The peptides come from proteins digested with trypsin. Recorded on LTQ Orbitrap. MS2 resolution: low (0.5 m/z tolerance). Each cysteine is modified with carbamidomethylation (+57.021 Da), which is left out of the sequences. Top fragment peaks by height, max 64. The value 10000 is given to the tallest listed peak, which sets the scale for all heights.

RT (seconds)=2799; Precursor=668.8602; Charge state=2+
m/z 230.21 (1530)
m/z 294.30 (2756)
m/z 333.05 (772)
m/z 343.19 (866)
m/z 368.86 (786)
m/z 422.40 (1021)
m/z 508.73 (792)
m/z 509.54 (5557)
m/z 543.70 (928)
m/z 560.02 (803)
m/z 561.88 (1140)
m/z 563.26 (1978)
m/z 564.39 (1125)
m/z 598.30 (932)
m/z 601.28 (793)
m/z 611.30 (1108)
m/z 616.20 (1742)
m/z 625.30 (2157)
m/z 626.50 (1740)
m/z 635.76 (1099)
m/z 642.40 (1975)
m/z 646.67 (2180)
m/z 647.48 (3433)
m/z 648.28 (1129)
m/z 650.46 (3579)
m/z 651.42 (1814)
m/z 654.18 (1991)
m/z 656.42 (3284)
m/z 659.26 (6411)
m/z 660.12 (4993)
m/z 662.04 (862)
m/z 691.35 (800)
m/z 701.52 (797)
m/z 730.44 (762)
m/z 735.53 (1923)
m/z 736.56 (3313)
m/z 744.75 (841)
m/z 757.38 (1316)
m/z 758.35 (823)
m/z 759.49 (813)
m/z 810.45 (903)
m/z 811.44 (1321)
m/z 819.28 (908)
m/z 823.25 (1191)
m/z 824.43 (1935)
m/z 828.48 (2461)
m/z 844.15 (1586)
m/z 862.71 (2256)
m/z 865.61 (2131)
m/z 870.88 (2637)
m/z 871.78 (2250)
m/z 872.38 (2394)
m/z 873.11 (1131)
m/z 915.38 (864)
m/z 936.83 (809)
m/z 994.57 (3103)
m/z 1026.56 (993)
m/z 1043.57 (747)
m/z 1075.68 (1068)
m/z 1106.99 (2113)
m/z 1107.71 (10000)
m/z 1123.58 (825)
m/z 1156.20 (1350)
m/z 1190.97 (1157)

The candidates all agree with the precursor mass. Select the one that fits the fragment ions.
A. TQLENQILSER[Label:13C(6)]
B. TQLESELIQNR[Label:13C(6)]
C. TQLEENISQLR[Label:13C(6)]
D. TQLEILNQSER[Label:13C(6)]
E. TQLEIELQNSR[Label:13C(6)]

C - TQLEENISQLR[Label:13C(6)]. Ion types: b and y; matched: 6 for A, 6 for B, 15 for C, 6 for D and 6 for E.

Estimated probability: 99%
Annotated peaks: 230.21 -> b2+ | 294.30 -> y2+ | 343.19 -> b3+ | 368.86 -> y6++ | 422.40 -> y3+ | 509.54 -> y4+ | 601.28 -> b5+ | 736.56 -> y6+ | 810.45 -> b7-H2O+ | 811.44 -> b7-NH3+ | 828.48 -> b7+ | 865.61 -> y7+ | 994.57 -> y8+ | 1026.56 -> b9-NH3+ | 1043.57 -> b9+ | 1107.71 -> y9+